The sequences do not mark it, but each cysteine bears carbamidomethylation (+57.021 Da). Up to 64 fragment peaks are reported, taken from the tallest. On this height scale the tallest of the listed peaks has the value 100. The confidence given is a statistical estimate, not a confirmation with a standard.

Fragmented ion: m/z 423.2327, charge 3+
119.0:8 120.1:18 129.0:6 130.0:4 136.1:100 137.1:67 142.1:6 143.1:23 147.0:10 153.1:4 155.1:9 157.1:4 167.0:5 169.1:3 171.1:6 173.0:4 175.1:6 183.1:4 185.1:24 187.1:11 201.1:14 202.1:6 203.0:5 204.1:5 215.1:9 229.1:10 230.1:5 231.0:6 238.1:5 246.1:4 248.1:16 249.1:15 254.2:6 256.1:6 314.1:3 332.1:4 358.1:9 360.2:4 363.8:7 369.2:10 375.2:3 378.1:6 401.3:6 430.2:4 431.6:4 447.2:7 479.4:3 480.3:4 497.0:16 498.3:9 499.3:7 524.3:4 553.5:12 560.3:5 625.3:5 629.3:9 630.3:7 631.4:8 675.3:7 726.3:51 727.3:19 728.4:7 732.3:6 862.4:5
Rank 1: YLEK(+8)PMEIAR(+10)
ID confidence: 0.99
Monoisotopic mass: 1266.6761 Da
Error: +0.1 ppm
Order not shown by the fragments: Y1-E3
Peak labels:
136.1	immonium Y
185.1	y1
238.1	y2-H2O
256.1	y2
363.8	y6²⁺
369.2	y3
378.1	a3
480.3	y4-H2O
498.3	y4
524.3	b4-H2O
629.3	y5
726.3	y6
727.3	y6 isotope
862.4	y7

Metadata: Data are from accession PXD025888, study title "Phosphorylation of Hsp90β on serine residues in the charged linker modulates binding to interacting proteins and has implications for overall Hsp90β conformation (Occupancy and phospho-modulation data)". In terms of species, the sample is from Homo sapiens. Instrument of acquisition: Orbitrap Fusion. MS2 resolution: low (0.5 m/z tolerance).